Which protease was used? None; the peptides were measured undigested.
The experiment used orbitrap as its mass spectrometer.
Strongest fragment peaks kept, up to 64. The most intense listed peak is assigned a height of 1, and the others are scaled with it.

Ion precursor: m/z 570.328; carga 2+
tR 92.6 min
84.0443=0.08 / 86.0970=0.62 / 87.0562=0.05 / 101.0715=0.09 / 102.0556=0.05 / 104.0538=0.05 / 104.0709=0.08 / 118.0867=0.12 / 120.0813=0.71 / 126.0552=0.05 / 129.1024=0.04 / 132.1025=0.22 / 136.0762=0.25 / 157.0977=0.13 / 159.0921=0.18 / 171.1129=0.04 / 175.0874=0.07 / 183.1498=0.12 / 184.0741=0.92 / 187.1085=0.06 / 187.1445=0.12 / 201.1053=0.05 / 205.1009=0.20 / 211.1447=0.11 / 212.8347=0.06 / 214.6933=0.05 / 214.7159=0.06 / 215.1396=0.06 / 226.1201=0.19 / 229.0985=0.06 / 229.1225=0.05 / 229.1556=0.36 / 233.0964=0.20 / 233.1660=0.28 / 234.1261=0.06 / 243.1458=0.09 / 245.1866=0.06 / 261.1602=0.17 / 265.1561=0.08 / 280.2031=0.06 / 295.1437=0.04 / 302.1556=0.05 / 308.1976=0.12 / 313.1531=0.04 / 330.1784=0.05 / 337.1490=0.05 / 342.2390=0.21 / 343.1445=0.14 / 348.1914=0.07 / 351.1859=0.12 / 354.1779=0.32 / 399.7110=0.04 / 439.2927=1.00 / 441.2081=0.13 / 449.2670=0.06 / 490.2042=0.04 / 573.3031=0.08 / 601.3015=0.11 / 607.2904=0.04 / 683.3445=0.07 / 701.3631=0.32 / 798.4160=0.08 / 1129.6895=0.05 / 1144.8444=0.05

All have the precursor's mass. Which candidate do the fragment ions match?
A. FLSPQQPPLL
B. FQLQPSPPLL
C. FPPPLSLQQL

FLSPQQPPLL, labeled A. Matched fragment ions of the b and y series: 9 for A, 6 for B and 1 for C.

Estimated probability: 99%
Fragment matches:
132.1025,y1
245.1866,y2
342.2390,y3
439.2927,y4
261.1602,b2
348.1914,b3
573.3031,b5
701.3631,b6
798.4160,b7
330.1784,b3-H2O
233.1660,a2
183.1498,PL-CO internal
211.1447,PL internal
226.1201,PQ internal
308.1976,PPL internal
313.1531,SPQ internal
354.1779,PQQ internal
441.2081,SPQQ internal
84.0443,imm(Q-NH3)
86.0970,imm(L/I)
101.0715,imm(Q)
120.0813,imm(F)